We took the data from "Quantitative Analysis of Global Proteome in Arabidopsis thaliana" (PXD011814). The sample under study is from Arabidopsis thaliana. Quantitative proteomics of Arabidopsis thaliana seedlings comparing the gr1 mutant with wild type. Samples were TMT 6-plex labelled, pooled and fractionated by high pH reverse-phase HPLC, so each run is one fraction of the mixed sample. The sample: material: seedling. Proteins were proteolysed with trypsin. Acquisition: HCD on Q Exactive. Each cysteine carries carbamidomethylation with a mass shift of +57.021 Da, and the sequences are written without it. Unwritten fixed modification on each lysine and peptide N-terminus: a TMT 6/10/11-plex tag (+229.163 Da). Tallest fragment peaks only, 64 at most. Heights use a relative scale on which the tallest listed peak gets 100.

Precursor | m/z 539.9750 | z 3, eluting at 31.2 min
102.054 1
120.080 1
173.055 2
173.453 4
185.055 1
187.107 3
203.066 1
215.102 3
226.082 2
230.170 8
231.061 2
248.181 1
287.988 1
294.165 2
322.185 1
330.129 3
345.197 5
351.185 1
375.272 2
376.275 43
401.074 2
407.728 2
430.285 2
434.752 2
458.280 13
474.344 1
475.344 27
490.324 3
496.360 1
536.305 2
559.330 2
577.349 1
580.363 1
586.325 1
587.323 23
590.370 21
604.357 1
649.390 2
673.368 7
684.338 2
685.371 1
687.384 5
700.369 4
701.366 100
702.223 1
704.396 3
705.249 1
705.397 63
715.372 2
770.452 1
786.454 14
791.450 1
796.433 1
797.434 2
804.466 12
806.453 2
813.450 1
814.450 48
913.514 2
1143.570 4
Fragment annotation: 701.366 = b4; 705.397 = y4; 814.450 = b5; 376.275 = y1; 475.344 = y2; 587.323 = b3; 590.370 = y3; 786.454 = y5-H2O; 458.280 = b2; 804.466 = y5; 230.170 = tag ion; 673.368 = a4; 345.197 = b1; 687.384 = y4-H2O; 1143.570 = b8; 215.102 = internal-VD; 330.129 = internal-VDD; 187.107 = internal-VD-CO; 913.514 = b6; 559.330 = a3; 231.061 = internal-DD; 684.338 = b4-NH3; 430.285 = a2; 102.054 = Imm-E; 796.433 = b5-H2O; 203.066 = internal-DD-CO
Best hit: DLENLVDDVK
P(correct): 0.99
Monoisotopic mass: 1616.9027 Da
Matched intensity: 87%
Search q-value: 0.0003
Neutral mass: 1616.903 Da
Residues whose order the peaks leave open: none